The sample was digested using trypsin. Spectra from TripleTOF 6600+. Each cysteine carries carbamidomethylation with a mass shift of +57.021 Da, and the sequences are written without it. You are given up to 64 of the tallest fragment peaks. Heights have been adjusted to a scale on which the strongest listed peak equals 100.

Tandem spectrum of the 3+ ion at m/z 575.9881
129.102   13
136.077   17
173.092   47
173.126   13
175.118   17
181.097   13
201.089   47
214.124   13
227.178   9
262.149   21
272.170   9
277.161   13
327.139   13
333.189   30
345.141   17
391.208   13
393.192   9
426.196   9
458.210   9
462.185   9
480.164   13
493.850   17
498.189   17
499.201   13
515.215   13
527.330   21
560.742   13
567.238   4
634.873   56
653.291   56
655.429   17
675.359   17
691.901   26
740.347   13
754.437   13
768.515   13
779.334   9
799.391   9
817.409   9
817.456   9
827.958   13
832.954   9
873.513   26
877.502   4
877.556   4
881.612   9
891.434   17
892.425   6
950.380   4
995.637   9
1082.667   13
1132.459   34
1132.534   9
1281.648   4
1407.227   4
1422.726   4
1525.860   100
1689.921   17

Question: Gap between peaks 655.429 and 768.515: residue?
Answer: Spacing 113.086 -> leucine or isoleucine (L/I), residue mass 113.084.

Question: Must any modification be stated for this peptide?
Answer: The answer is no.

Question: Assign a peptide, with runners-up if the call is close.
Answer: AEGSIDASNLLKPALAR (99%)

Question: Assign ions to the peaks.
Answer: {"y15": 1525.860, "y12^2+": 634.873, "a2": 173.092, "b2": 201.089, "y5": 527.330, "y1": 175.118, "b4": 345.141, "y6": 655.429, "b14-H2O^2+": 675.359, "y15-H2O^2+": 754.437, "y7": 768.515, "y16^2+": 827.958, "y10": 1082.667, "y9": 995.637}

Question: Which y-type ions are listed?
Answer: y1, y5, y6, y7, y9, y10, y12, y15 and y16.